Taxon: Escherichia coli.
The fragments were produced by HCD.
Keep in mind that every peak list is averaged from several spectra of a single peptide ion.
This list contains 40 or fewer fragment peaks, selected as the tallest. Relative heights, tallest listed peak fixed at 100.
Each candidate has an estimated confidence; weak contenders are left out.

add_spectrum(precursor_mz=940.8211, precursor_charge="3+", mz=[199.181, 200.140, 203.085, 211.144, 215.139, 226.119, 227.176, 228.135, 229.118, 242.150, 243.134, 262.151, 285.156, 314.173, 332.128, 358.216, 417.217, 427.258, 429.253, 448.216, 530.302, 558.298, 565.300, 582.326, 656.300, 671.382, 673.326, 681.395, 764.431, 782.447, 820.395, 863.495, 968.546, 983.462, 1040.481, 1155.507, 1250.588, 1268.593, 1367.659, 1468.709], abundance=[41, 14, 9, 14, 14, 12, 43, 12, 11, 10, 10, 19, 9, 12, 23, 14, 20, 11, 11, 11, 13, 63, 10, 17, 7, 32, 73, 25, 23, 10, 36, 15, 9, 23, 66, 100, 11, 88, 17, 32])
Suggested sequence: IIMAEIPSLLGN[Deamidated]VTVIN[Deamidated]GYFPQGESR, secure
Mods: deamidation on N12 and deamidation on N17; Theoretical neutral mass: 2819.4415 Da; Share of listed intensity explained: 82%; Protein match: Exodeoxyribonuclease III (xthA, P09030); Location: 91-116; Residues the ladder does not order: P7-L9, L10-V13, P21-Q22, G23-E24, S25-R26
Assigned peaks:
* 199.18 = a(2)+
* 203.09 = internal-MA
* 211.14 = internal-IP
* 215.14 = internal-EI-CO
* 226.12 = internal-PQ
* 227.18 = b(2)+
* 229.12 = internal-IN[Deamidated]
* 243.13 = internal-EI
* 262.15 = y(2)+
* 314.17 = internal-AEI
* 332.13 = internal-MAE
* 358.22 = b(3)+
* 429.25 = b(4)+
* 448.22 = y(4)+
* 530.30 = a(5)+
* 558.30 = b(5)+
* 656.30 = y(6)-NH3+
* 671.38 = b(6)+
* 673.33 = y(6)+
* 820.40 = y(7)+
* 968.55 = b(9)+
* 983.46 = y(8)+
* 1040.48 = y(9)+
* 1155.51 = y(10)+
* 1250.59 = y(11)-H2O+
* 1268.59 = y(11)+
* 1367.66 = y(12)+
* 1468.71 = y(13)+